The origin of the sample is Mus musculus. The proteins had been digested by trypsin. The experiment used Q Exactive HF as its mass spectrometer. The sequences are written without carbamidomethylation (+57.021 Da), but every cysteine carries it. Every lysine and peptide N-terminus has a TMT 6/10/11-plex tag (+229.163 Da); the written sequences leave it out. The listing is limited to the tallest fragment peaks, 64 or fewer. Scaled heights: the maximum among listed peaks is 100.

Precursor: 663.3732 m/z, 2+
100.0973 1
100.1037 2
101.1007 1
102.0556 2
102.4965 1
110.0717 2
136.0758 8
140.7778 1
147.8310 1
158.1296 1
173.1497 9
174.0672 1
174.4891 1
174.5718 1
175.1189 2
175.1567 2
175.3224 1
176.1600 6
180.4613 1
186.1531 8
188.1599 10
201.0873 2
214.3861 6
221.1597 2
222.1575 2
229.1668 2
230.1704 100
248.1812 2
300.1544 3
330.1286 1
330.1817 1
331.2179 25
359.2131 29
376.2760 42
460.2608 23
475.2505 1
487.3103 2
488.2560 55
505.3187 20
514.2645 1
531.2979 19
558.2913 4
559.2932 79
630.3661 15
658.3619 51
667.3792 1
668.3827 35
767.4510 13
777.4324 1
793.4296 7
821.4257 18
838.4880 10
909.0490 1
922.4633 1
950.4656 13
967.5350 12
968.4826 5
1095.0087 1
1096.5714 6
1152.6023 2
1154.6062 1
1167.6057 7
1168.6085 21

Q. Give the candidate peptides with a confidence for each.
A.
- EEAVYEK (0.99)

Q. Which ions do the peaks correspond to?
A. immonium E 102.0556, immonium Y 136.0758, internal EA 201.0873, tag ion 230.1704, internal EAV 300.1544, a1 331.2179, b1 359.2131, y1 376.2760, a2 460.2608, y2-H2O 487.3103, b2 488.2560, y2 505.3187, a3 531.2979, b3 559.2932, a4 630.3661, b4 658.3619, y3 668.3827, y4 767.4510, a5 793.4296, b5 821.4257, y5 838.4880, b6 950.4656, y6 967.5350

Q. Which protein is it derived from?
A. Titin (Ttn, A2ASS6), residues 9947 to 9953.

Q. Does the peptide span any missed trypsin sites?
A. No, none.